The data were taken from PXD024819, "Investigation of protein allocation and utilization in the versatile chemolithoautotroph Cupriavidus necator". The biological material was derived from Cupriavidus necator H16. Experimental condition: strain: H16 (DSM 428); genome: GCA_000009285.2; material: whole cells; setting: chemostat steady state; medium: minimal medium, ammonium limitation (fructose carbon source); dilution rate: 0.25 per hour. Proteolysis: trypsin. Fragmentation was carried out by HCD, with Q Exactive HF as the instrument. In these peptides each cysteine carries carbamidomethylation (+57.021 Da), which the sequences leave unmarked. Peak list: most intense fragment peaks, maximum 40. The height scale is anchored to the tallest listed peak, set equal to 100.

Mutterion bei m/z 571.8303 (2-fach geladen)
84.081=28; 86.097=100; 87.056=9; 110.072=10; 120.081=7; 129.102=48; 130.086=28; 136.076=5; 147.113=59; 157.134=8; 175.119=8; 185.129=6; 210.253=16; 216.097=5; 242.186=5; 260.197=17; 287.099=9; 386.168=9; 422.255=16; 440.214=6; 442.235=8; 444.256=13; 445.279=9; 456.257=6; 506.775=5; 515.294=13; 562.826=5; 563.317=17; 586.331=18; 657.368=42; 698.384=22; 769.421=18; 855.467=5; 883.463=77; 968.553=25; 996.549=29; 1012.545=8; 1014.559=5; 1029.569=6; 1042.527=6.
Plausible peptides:
#1 IADRIEANLK (near certain)
Modifications: none; Chemical formula: C49H87N15O16; Calculated monoisotopic mass: 1141.6455 Da; Mass error: +0.5 ppm; Share of listed intensity explained: 78%; Backbone bonds with an ion: 8 of 9; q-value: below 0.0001; Neutral mass: 1141.646 Da; Order taken from the database: I5-E6
Identified fragments: y1 147.113; y2 260.197; y4 445.279; y7(2+) 422.255; y9 1029.569; y9(2+) 515.294; b2 185.129; b4 456.257; b6 698.384; b7 769.421; b8 883.463; b8(2+) 442.235; b9 996.549; y1-18 129.102; y1-17 130.086; y2-18 242.186; y9-17 1012.545; y9-17(2+) 506.775; a2 157.134; a8 855.467; a9 968.553; p-18(2+) 562.826; p-17(2+) 563.317; immonium K-17 84.081; immonium L/I 86.097; immonium N 87.056